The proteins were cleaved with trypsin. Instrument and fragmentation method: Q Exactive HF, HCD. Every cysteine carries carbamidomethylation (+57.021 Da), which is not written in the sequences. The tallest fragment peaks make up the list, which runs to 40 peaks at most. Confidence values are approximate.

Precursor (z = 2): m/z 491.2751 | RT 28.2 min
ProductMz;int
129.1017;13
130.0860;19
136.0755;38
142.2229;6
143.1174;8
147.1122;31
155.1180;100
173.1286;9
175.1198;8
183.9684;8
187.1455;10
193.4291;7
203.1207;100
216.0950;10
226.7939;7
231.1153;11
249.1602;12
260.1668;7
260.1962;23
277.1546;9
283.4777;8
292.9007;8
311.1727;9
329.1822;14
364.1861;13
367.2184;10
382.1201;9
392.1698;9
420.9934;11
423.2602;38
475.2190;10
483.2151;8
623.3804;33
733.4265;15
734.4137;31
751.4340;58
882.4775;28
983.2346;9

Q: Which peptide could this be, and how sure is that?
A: VMQSIYIK
Chance of being right: 99%
Other candidates: n/a

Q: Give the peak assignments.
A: 129.1017 y1-H2O, 130.0860 y1-NH3, 136.0755 imm Y, 147.1122 y1, 203.1207 a2, 231.1153 b2, 249.1602 IY-CO internal, 260.1668 y4-NH3++, 260.1962 y2, 277.1546 IY internal, 311.1727 QSI-H2O internal, 329.1822 QSI internal, 364.1861 SIY internal, 367.2184 y6-H2O++, 423.2602 y3, 623.3804 y5, 733.4265 y6-H2O, 734.4137 y6-NH3, 751.4340 y6, 882.4775 y7

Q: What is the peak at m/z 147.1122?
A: The signal at m/z 147.1122 is annotated y1: the last residue (K), charge 1+.

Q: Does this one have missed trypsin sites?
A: There are none.